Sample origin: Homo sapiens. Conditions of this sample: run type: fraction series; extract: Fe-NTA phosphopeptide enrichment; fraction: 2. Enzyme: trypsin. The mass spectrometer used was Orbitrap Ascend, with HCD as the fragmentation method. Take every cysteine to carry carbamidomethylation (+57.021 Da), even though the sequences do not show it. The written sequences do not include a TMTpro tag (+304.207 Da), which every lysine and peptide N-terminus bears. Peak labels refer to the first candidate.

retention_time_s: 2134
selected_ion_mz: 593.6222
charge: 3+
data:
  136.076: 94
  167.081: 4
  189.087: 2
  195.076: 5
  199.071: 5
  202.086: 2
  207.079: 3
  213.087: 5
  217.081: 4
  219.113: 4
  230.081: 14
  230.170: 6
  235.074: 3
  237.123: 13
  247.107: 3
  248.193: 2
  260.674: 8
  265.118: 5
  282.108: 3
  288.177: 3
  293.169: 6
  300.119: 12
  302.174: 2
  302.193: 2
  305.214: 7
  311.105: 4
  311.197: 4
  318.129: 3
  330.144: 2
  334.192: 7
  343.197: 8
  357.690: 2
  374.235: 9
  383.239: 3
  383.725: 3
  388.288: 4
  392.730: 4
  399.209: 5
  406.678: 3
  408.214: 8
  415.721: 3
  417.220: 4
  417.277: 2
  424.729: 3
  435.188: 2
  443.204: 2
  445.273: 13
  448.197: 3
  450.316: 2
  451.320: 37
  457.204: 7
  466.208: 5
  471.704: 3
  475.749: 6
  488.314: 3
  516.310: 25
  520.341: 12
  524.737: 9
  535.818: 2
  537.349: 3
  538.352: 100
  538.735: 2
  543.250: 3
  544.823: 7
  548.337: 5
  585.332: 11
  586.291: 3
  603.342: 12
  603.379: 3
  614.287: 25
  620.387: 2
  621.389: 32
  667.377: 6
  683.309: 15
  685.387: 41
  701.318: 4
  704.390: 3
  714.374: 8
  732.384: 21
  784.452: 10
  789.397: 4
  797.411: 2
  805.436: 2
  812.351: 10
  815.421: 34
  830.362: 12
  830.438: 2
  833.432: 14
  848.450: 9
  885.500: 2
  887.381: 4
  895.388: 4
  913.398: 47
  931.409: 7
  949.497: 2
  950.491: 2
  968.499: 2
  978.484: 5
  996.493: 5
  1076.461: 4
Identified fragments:
451.32 y1 +K
538.35 y2 +S
685.39 y3 +M(+15.99)
343.20 y3^2
848.45 y4 +Y
424.73 y4^2
949.50 y5 +T
543.25 b2 +S(+79.97)A
614.29 b3 +A
701.32 b4 +S
830.36 b5 +E
931.41 b6 +T
520.34 y2-H2O
260.67 y2-H2O^2
621.39 y3-CH4SO
667.38 y3-H2O
311.20 y3-CH4SO^2
334.19 y3-H2O^2
784.45 y4-CH4SO
830.44 y4-H2O
392.73 y4-CH4SO^2
415.72 y4-H2O^2
885.50 y5-CH4SO
445.27 b2-H3PO4
516.31 b3-H3PO4
603.34 b4-H3PO4
683.31 b4-H2O
732.38 b5-H3PO4
812.35 b5-H2O
833.43 b6-H3PO4
913.40 b6-H2O
996.49 b7-H3PO4
1076.46 b7-H2O
586.29 a3
189.09 int. SE-CO
199.07 int. SE-H2O
207.08 int. M(+15.99)S-CO
217.08 int. SE
235.07 int. M(+15.99)S
237.12 int. TY-CO
247.11 int. TY-H2O
265.12 int. TY
300.12 int. SET-H2O
311.11 int. YM(+15.99)
318.13 int. SET
136.08 Y immonium
305.21 tag ion
Likeliest peptide: S(+79.97)AASETYM(+15.99)SK
Estimated confidence: near certain
Modifications: phosphorylation on S1 and oxidation on M8
Calculated monoisotopic mass: 1777.8455 Da
Bonds covered: 8 of 9
Measured neutral mass: 1777.845 Da